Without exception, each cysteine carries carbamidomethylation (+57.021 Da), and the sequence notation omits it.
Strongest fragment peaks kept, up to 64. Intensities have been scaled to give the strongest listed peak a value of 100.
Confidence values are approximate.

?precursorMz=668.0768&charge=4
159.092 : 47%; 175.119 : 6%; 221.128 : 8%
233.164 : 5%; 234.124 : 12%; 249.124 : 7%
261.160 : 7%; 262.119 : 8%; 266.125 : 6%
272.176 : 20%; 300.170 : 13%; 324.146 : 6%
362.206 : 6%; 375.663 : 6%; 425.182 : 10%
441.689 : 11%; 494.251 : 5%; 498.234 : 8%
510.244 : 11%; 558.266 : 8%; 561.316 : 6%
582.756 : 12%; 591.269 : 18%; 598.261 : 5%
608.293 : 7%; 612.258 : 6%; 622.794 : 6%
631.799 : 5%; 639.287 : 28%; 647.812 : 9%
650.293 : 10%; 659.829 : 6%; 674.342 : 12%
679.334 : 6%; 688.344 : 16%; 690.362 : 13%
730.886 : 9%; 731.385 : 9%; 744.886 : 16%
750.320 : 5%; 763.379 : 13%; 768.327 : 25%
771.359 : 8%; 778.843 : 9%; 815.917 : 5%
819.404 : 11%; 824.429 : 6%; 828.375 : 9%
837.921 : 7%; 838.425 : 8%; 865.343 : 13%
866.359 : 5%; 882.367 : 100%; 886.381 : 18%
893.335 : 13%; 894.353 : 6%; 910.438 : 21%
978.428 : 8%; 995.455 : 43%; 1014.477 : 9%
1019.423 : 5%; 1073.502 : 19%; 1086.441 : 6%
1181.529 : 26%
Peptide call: GIWHNYDKTFLIWINEED[Dehydrated]HTR, probability 0.50; else GIWHNYDKTFLIWINEEDHT[Dehydrated]R, probability 0.35
The fragments leave the site open.
Source protein: Creatine kinase S-type, mitochondrial (Ckmt2, Q6P8J7); Residues: 250-270; Organism: Mus musculus
Assignments (top candidate):
  882.367 y7
  159.092 immonium W
  995.455 y8
  639.287 y5
  1181.529 y9
  768.327 y6
  272.176 int. IW-CO
  591.269 y9 2+
  886.381 b7
  688.344 b11 2+
  744.886 b12 2+
  865.343 y7-NH3
  300.170 int. IW
  582.756 y9-NH3 2+
  510.244 y4
  819.404 y13-H2O 2+
  441.689 y7 2+
  647.812 y10 2+
  1014.477 b8
  838.425 b13 2+ M+1
  558.266 b9 2+
  978.428 y8-NH3
  771.359 b6
  498.234 y8 2+
  221.128 int. TF-CO
  837.921 b13 2+
  249.124 int. TF
  261.160 int. FL
  608.293 b5
  324.146 int. WH
  362.206 int. TFL
  622.794 b10-H2O 2+
  375.663 y6-H2O 2+
  679.334 b11-H2O 2+
  175.119 y1
  494.251 b4
  631.799 b10 2+
  750.320 y6-H2O
  233.164 int. FL-CO

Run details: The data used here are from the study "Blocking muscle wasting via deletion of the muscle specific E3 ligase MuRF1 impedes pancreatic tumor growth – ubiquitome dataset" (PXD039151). Sample origin: Mus musculus. Conditions of this sample: material: tibialis anterior muscle (pooled); extract: diGly (K-ε-GG) ubiquitin remnant peptide enrichment. Digestion of the proteins employed trypsin. The instrument in this experiment was Orbitrap Fusion Lumos; ions were fragmented by HCD.